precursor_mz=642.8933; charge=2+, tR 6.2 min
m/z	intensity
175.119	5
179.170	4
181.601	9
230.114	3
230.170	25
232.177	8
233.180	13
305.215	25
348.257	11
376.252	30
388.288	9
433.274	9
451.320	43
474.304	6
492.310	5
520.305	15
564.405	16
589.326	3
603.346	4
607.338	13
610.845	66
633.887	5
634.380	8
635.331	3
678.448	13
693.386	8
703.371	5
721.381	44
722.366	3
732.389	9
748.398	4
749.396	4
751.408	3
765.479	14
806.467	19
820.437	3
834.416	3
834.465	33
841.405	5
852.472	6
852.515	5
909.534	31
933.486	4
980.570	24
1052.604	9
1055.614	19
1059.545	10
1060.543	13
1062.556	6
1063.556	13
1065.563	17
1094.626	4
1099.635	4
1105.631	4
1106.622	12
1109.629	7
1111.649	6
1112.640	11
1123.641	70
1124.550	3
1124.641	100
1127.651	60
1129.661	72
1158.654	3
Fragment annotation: {"451.320": "y1 +K(+304.21)", "564.405": "y2 +L", "678.448": "y3 +N", "765.479": "y4 +S", "852.515": "y5 +S", "909.534": "y6 +G", "376.252": "b1 +(+304.21)-A", "433.274": "b2 +G", "520.305": "b3 +S", "607.338": "b4 +S", "721.381": "b5 +N", "834.465": "b6 +L", "589.326": "b4-H2O", "703.371": "b5-H2O", "348.257": "a1", "492.310": "a3", "693.386": "a5", "806.467": "a6", "633.887": "prec-H2O²⁺", "634.380": "prec-NH3²⁺", "305.215": "cleaved tag"}
Candidate: (+304.21)-AGSSNLK(+304.21) 99%
Chemical formula: C43[13C]14H99N11[15N]4O17; Calculated monoisotopic mass: 1283.7694 Da; Mass error: +2.0 ppm; Matched intensity: 35%; Protein match: Aldehyde dehydrogenase, mitochondrial (Aldh2, P47738); Protein positions: 276-282; Precursor neutral mass: 1283.772 Da

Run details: Taxon: Mus musculus. The sample: multiplex: pooled TMTpro-16plex channels of mixed experimental conditions. Proteins were proteolysed with trypsin. Fragment spectra were generated by HCD and measured on Orbitrap Eclipse.